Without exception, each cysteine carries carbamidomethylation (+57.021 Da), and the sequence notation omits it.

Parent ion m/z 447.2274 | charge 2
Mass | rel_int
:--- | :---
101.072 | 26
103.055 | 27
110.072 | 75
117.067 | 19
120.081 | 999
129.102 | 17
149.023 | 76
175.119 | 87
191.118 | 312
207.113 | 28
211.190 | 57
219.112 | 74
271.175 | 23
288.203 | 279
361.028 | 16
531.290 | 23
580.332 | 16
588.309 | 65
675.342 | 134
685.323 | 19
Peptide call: AFSGGADIR
Est. probability: 99%
Formula: C38H60N12O13
Calculated mass: 892.4403 Da
Precursor mass error: -0.0 ppm
Explained intensity: 84%
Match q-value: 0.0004
Source protein: 3-hydroxyacyl-CoA dehydrogenase (H16_A1526, Q0KBG3)
Residues: 56-64
Species: Cupriavidus necator
Observed mass: 892.440 Da
Peaks accounted for:
m/z 120.081: immonium F
m/z 175.119: y1
m/z 191.118: a2
m/z 219.112: b2
m/z 271.175: y2-NH3
m/z 288.203: y2
m/z 531.290: y5
m/z 588.309: y6
m/z 675.342: y7

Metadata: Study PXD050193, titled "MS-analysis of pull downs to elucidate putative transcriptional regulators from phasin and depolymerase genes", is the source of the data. The analysed material came from Cupriavidus necator H16. Sample conditions: strain: Re2058/pCB113 (derived from H16); material: promoter pull-down eluate from crude protein extract; medium: mineral salts medium with canola oil and urea; treatment: promoter DNA pull-down. The enzyme used for digestion was trypsin. Spectra from Q Exactive HF. Peaks come from MaxQuant's processed lists, in which most multiply charged fragments are given as 1+.